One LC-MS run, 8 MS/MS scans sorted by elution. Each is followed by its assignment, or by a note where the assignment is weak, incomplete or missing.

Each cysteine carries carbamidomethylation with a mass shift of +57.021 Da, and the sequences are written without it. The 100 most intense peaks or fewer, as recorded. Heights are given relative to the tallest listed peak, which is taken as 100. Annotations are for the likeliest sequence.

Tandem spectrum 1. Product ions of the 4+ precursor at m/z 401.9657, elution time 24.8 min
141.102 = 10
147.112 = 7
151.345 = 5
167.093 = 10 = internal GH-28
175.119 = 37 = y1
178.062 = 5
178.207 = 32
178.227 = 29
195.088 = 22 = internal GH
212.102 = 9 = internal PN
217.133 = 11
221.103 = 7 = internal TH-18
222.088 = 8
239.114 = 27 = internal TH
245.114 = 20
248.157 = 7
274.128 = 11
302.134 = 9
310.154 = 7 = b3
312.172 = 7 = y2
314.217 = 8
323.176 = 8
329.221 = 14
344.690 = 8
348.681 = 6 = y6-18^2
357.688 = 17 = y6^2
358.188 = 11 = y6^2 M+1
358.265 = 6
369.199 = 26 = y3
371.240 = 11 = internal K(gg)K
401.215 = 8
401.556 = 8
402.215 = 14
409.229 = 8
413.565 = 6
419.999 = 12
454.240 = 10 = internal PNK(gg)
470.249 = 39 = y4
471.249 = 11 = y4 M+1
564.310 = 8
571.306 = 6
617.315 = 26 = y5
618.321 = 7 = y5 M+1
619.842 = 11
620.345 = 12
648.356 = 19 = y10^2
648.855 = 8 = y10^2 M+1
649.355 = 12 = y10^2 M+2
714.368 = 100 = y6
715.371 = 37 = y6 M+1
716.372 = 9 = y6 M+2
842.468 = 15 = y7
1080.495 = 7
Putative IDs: {"ATHPNK(gg)KPFTGHR": "90%", "ATHPNKK(gg)PFTGHR": "10%"}
Theoretical neutral mass: 1603.8332 Da | Protein match: E3 ubiquitin-protein ligase Midline-1 (MID1, O15344)

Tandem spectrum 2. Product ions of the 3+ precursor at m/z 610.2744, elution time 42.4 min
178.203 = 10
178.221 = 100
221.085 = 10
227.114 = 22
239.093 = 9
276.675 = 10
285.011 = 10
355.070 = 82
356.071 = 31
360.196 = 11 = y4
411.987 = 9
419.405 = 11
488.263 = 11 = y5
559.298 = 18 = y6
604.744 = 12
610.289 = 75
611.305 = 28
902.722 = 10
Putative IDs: {"CK(gg)ICESYNTAQAGGR": "60%"}

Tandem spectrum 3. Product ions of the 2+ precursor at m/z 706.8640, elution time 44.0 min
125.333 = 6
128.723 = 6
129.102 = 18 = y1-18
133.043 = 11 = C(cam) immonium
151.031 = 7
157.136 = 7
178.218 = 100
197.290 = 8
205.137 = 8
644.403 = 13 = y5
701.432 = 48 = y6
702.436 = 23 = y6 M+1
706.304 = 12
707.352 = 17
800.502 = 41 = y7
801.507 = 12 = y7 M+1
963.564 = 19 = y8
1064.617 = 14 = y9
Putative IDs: {"STCTYVGAAK(gg)LK": "85%"}
Theoretical neutral mass: 1411.7129 Da

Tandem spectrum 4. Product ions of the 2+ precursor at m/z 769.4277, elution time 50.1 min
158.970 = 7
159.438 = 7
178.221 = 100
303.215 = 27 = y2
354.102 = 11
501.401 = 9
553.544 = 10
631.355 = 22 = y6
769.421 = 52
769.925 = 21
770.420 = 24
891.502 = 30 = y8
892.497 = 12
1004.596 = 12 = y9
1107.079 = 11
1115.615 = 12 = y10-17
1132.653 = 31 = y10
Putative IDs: {"YK(gg)QIFLGGVDKR": "90%"}
Theoretical neutral mass: 1536.8413 Da | Protein match: ADP/ATP translocase 2 (SLC25A5, P05141)

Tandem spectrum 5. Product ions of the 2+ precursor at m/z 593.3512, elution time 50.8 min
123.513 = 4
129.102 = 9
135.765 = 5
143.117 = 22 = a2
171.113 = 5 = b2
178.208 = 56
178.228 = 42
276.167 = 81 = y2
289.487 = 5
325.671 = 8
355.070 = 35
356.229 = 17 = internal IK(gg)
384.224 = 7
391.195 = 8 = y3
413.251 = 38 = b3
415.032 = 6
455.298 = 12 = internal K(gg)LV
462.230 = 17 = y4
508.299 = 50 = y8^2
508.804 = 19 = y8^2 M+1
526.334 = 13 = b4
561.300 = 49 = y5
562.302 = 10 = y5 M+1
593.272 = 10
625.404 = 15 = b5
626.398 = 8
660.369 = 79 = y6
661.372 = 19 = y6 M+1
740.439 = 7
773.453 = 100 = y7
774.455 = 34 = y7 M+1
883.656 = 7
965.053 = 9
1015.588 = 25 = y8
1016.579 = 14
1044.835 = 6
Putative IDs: {"GIK(gg)LVVADTR": "99%"}
Theoretical neutral mass: 1184.6877 Da | Protein match: Ubiquitin-like modifier-activating enzyme 1 (UBA1, P22314)

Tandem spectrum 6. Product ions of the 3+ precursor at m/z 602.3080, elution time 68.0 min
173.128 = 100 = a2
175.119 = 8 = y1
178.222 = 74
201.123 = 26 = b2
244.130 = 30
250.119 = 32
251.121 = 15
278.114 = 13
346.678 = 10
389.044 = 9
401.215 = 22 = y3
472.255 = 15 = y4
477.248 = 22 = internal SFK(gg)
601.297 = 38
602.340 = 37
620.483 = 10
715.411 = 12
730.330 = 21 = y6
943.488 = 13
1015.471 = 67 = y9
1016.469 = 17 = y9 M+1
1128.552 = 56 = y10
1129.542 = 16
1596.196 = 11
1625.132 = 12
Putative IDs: {"TVSFK(gg)LGDLEEAPER": "99%"}
Theoretical neutral mass: 1803.9003 Da | Protein match: Sodium-dependent phosphate transporter 1 (SLC20A1, Q8WUM9)

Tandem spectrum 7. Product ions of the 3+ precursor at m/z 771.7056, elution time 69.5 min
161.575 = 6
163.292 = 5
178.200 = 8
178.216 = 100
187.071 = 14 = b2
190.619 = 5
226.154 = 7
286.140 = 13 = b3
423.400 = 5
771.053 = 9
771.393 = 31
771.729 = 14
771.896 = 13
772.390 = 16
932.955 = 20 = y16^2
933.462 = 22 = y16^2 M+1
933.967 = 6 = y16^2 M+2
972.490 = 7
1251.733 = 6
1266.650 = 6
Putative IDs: {"GEVYPFGIVGM(ox)ANK(gg)GDCLQK": "50%", "GEVYPFGIVGM(ox)ANKGDCLQK(gg)": "10%"}

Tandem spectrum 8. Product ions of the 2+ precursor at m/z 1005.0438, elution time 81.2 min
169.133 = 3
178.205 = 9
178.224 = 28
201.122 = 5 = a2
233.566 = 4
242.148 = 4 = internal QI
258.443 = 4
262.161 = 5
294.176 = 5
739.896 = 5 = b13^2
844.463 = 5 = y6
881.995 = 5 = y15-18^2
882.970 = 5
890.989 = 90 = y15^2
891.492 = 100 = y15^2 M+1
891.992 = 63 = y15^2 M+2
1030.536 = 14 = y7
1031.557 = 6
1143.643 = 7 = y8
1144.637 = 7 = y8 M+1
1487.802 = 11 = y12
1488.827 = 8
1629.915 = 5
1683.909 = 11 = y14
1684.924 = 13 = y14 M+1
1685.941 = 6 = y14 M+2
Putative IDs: {"DLPPVSGSIIWAK(gg)QIDR": "90%"}
Theoretical neutral mass: 2008.0742 Da | Protein match: Cytoplasmic dynein 1 heavy chain 1 (DYNC1H1, Q14204)

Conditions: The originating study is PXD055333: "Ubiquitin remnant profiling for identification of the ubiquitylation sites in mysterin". The sample analysed here came from Homo sapiens. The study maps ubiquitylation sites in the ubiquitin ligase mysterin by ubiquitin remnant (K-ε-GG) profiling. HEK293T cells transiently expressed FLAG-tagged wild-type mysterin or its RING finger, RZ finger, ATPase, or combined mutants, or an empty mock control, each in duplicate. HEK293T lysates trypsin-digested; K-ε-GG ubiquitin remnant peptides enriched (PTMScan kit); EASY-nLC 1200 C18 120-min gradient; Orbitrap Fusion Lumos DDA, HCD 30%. Experimental condition: strain: HEK293T; material: cells; genotype: mysterin wild type overexpression; extract: K-ε-GG ubiquitin remnant peptide enrichment. The digesting enzyme was trypsin. Acquired on Orbitrap Fusion Lumos with HCD.